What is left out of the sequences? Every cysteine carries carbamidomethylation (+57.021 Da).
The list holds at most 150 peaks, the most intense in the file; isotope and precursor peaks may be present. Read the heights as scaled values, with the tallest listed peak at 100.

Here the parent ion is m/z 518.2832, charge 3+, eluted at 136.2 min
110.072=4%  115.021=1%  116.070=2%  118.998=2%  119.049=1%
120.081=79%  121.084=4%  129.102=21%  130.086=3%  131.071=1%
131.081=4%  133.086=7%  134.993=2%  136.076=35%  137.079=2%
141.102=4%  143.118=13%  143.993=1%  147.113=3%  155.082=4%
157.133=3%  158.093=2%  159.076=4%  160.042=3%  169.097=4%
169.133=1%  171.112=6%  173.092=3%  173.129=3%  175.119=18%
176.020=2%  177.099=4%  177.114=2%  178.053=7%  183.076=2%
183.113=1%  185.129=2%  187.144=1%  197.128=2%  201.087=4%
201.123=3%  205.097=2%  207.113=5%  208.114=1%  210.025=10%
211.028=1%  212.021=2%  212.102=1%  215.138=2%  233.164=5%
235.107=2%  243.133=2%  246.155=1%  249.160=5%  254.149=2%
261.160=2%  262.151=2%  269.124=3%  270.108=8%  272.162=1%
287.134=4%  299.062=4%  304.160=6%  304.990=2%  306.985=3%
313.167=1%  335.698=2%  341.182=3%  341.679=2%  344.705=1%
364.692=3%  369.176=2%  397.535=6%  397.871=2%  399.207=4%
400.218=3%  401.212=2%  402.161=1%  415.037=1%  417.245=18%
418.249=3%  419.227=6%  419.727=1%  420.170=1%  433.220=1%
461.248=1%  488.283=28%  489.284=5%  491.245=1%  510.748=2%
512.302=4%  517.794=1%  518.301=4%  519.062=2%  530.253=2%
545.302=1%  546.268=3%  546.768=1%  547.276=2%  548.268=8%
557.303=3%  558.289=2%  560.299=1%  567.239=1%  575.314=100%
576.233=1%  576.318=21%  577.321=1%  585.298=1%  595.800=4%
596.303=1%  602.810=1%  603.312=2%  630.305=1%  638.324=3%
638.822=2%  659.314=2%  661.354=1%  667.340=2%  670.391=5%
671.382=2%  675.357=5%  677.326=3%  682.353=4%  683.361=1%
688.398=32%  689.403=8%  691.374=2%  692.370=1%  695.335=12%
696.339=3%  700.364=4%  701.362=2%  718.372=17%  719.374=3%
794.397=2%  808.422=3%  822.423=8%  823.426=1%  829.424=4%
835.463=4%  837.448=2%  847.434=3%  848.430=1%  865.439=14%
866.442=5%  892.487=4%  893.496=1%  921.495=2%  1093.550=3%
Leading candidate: AVKSSSTGFLSAIER
Confidence: 99%
Other contenders: n/a
Modifications: none | Chemical formula: C67H113N19O23 | Theoretical neutral mass: 1551.8257 Da | Precursor mass error: +1.4 ppm | Explained intensity: 60% | Bond coverage: 10 of 14 | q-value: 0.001 | Observed mass: 1551.828 Da | Order not fixed by the main ion series: A1-V2, K3-S6
Annotation: 575.314: y5; 120.081: Imm-F; 688.398: y6; 488.283: y4; 576.318: y5 isotope; 175.119: y1; 417.245: y3; 718.372: b8; 865.439: b9; 143.118: a2; 689.403: y6 isotope; 171.112: b2; 304.160: y2; 419.227: int TGFL; 866.442: b9 isotope; 670.391: y6-H2O; 233.164: int FL-CO; 489.284: y4 isotope; 121.084: Imm-F isotope; 700.364: b8-H2O; 287.134: y2-NH3; 131.081: int TG-CO; 141.102: b3-H2O++; 892.487: y8; 835.463: y7; 159.076: int TG; 719.374: b8 isotope; 173.129: int LS-CO; 201.123: int LS; 847.434: b9-H2O; 418.249: y3 isotope; 557.303: y5-H2O; 157.133: int AI-CO; 400.218: y3-NH3; 837.448: a9; 158.093: y1-NH3; 254.149: int LSA-H2O; 185.129: int AI; 205.097: int GF; 215.138: int IE-CO; 243.133: int IE; 701.362: b8-H2O isotope; 335.698: y6-H2O++; 261.160: int FL; 558.289: y5-NH3; 893.496: y8 isotope; 272.162: int LSA; 183.113: int LS-H2O; 661.354: b7; 848.430: b9-H2O isotope; 344.705: y6++; 433.220: b9++; 560.299: b6; 577.321: y5 2nd isotope

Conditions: Source organism: Nicotiana benthamiana. The study examines protein partners of Arabidopsis nuclear RNase P and RNase Z, focusing on the tRNA methyltransferase TRM1A. Tagged Arabidopsis TRM1A (CFP-HA) was transiently expressed in Nicotiana benthamiana leaves, alone or together with FLAG-tagged nuclear RNase Z (TRZ3), and co-purifying proteins were identified by immunoprecipitation and mass spectrometry in triplicate. Sample conditions: material: leaves; extract: immunoprecipitation. Cleaved with trypsin. Measurements were performed with Q Exactive as the instrument.